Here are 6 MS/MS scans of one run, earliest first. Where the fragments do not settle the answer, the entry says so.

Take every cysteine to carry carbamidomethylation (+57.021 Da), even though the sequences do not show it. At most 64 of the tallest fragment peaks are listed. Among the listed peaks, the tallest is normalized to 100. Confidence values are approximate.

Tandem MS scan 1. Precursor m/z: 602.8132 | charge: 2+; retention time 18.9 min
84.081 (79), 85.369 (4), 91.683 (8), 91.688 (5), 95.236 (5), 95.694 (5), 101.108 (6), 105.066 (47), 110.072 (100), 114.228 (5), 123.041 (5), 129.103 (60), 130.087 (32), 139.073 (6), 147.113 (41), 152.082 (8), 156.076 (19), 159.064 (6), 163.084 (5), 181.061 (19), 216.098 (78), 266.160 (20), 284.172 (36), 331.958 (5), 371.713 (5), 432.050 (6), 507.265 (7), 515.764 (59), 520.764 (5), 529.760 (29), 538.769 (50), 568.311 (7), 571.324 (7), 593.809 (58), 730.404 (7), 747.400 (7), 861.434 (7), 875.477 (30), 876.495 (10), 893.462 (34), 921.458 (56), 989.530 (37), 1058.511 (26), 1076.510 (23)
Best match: no confident match
Observed mass: 1203.612 Da

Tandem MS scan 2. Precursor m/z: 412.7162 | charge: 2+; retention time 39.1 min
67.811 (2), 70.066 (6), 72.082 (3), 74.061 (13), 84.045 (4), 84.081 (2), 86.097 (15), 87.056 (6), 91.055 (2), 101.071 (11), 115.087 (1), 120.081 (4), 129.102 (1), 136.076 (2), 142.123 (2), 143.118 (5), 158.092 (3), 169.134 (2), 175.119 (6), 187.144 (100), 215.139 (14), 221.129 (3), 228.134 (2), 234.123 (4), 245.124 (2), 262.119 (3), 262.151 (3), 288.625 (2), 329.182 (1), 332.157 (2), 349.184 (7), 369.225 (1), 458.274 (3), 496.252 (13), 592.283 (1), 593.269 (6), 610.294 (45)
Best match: TLNSSFR
How sure: 80%
Observed mass: 823.418 Da
Explained peaks:
mz,ion
74.061,a1+
86.097,immonium L/I
87.056,immonium N
120.081,immonium F
158.092,y1-NH3+
175.119,y1+
187.144,a2+
215.139,b2+
228.134,internal LN
329.182,b3+
496.252,y4+
592.283,y5-H2O+
593.269,y5-NH3+
610.294,y5+

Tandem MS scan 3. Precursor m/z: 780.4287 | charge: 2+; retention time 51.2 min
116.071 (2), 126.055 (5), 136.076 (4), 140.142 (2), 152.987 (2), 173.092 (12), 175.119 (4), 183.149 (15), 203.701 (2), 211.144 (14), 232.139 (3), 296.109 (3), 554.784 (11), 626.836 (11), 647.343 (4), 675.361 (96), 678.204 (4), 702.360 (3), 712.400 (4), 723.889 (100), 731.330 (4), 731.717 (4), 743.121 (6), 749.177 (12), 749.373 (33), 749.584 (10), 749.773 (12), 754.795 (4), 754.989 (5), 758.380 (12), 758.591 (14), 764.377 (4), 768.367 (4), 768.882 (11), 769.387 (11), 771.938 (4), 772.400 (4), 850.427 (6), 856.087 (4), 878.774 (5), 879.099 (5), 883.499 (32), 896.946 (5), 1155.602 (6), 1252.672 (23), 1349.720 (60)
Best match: IPPPGSQPPVLNTSR
How sure: 85%
Formula: C69H114N20O21; Error: -2.5 ppm; Observed mass: 1558.843 Da
Explained peaks:
mz,ion
175.119,y1+
183.149,a2+
211.144,b2+
626.836,y12++
675.361,y13++
723.889,y14++
883.499,y8+
1155.602,y11+
1252.672,y12+
1349.720,y13+

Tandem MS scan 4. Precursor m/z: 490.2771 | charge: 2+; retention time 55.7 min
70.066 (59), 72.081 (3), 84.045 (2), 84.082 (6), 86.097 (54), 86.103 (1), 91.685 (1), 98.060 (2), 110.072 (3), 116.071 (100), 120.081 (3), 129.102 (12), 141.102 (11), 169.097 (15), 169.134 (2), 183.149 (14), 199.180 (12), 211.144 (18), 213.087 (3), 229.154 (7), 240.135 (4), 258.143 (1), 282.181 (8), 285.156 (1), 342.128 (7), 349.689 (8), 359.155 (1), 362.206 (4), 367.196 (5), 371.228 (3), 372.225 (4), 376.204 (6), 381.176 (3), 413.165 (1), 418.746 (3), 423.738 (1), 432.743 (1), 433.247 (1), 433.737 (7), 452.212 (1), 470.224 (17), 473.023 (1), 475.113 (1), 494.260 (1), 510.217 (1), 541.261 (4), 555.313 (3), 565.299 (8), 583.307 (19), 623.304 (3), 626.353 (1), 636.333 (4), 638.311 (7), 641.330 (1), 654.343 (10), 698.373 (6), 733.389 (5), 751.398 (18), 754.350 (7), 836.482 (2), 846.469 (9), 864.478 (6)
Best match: LPAPDEKIP
How sure: 99%
Formula: C45H74N10O14; Error: +1.1 ppm; Observed mass: 978.540 Da
Explained peaks:
mz,ion
70.066,immonium P
84.045,immonium E-H2O
84.082,immonium K-NH3
86.097,immonium L/I
98.060,y1-H2O+
116.071,y1+
141.102,internal PA-CO
169.097,internal PA
183.149,a2+
211.144,b2+
213.087,internal PD
229.154,y2+
240.135,internal EK-H2O
258.143,internal EK
282.181,b3+
342.128,internal PDE
349.689,y6++
367.196,b7-H2O++
371.228,internal EKI
376.204,b7++
381.176,internal PAPD
413.165,internal APDE
423.738,b8-H2O++
432.743,b8++
433.247,b8++ M+1
433.737,y8++
470.224,internal PDEK
494.260,b5+
510.217,internal PAPDE
583.307,y5-H2O+
623.304,b6+
638.311,internal PAPDEK
698.373,y6+
733.389,b7-H2O+
751.398,b7+
836.482,a8+
846.469,b8-H2O+
864.478,b8+

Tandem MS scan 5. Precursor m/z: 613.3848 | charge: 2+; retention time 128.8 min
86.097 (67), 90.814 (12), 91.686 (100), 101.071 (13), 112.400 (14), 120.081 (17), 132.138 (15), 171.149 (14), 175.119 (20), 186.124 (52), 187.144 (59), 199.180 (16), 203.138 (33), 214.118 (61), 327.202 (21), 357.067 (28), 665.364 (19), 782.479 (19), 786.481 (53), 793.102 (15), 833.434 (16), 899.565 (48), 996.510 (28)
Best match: NVLISVLQAIR
How sure: 85%
Formula: C55H100N16O15; Error: -0.3 ppm; Observed mass: 1224.755 Da
Explained peaks:
mz,ion
86.097,immonium L/I
101.071,immonium Q
175.119,y1+
186.124,a2+
214.118,b2+
327.202,b3+
786.481,y7+
899.565,y8+

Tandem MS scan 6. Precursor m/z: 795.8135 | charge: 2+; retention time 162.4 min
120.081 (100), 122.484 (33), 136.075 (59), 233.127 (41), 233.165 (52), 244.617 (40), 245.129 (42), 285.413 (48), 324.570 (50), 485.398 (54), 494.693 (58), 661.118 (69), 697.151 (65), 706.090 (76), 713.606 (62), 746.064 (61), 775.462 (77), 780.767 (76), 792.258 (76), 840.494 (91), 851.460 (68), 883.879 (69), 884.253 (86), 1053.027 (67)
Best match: no confident match
Observed mass: 1589.612 Da

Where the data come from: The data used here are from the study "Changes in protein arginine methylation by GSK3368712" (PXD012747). Sample source (organism): Homo sapiens. The study asks how inhibiting Type I protein arginine methyltransferases with GSK3368712 changes arginine methylation in cancer cell lines. Cells were treated with DMSO, GSK3368712, the PRMT5 inhibitor GSK3203591 or both for 4 days. Methylated peptides were enriched with antibodies against monomethyl, asymmetric dimethyl and symmetric dimethyl arginine. Urea lysis, reduction, alkylation, trypsin digestion, C18 desalting; immunoaffinity enrichment (MethylScan) with mono-methyl, asymmetric and symmetric dimethyl arginine motif antibodies; STAGE tip cleanup, secondary trypsin digest; label-free LC-MS/MS on Orbitrap Fusion Lumos. Cleavage enzyme: trypsin. The method of fragmentation was HCD.